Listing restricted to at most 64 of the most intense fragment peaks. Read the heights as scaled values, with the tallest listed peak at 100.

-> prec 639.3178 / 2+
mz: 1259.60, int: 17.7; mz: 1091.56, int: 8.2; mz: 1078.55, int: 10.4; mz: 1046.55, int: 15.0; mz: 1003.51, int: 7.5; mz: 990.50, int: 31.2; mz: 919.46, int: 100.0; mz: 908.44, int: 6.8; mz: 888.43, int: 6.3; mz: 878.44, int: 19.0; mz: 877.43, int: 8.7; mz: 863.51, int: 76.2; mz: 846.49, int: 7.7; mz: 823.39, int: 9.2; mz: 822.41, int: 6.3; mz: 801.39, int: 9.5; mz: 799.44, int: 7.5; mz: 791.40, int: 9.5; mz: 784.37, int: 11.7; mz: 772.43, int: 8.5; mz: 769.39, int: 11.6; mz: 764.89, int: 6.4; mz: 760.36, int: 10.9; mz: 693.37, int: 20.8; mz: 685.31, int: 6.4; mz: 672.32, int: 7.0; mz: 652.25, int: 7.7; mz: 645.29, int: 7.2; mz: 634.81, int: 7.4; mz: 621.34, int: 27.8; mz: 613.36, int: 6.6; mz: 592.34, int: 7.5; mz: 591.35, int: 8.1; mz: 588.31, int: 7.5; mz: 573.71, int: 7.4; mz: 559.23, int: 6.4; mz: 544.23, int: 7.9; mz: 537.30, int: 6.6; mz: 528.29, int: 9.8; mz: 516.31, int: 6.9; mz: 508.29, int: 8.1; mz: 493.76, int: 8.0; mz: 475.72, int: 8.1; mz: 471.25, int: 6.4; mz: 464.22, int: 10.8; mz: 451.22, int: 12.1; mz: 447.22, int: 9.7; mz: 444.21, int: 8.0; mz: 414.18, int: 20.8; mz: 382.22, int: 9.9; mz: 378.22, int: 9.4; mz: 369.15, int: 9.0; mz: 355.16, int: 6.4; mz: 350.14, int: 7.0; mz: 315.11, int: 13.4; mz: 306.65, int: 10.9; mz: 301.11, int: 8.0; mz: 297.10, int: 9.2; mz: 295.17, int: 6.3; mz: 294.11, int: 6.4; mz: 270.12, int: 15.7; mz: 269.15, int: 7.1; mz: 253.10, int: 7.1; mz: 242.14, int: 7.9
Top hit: WTAPEALNYGR
Estimated confidence: 99%
Formula: C58H84N16O17
Monoisotopic mass: 1276.6200 Da
Precursor mass error: +0.8 ppm
Share of listed intensity explained: 25%
Cleavages seen: 6 of 10
Observed mass: 1276.621 Da
Peak labels: 270.12 [b2-H2O], 693.37 [y6], 769.39 [b7], 822.41 [y7], 919.46 [y8], 990.50 [y9], 1091.56 [y10]

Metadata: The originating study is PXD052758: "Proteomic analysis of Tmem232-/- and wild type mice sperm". The sample material stems from Mus musculus. Protein digestion was performed with trypsin. MS/MS acquired on timsTOF Pro. Note that fragments of known charge are reported as if singly charged.